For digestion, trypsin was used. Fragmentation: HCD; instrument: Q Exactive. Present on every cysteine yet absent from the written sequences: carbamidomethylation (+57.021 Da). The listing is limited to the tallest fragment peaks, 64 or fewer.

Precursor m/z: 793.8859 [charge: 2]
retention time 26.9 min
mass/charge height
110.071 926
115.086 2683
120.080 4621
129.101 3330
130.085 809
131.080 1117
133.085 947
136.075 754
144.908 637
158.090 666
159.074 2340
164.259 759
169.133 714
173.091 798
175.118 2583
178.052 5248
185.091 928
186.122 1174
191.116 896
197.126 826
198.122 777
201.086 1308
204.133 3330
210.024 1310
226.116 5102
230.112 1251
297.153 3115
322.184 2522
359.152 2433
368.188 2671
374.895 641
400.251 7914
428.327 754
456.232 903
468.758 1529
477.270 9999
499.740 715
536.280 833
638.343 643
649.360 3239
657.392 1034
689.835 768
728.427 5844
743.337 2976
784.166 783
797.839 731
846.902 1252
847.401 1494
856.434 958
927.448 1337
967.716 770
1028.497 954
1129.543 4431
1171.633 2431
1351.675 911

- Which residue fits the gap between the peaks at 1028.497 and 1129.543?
  Subtraction gives 101.046, which matches the residue mass of threonine (T) (101.048).

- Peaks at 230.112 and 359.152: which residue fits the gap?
  The spacing of 129.040 matches glutamate (E), whose residue mass is 129.043.

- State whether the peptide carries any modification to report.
  No, none to report.

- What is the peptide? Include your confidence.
  SAAEVTTALSEAHSGR
Confidence: 99%
Competing matches: -

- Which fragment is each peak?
  175.12 -> y1, 456.23 -> y4, 743.34 -> y7, 856.43 -> y8, 927.45 -> y9, 1028.50 -> y10, 1129.54 -> y11, 159.07 -> b2, 230.11 -> b3, 359.15 -> b4, 158.09 -> y1-NH3, 131.08 -> a2, 110.07 -> imm(H)

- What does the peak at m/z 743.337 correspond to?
  Ion y7 is the peak at m/z 743.337: the last 7 residues (SEAHSGR), charge 1+.

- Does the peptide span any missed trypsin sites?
  None were missed.

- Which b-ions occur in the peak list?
  b2, b3 and b4.

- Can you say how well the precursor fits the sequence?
  The expected m/z is 793.8921, making the error -7.8 ppm.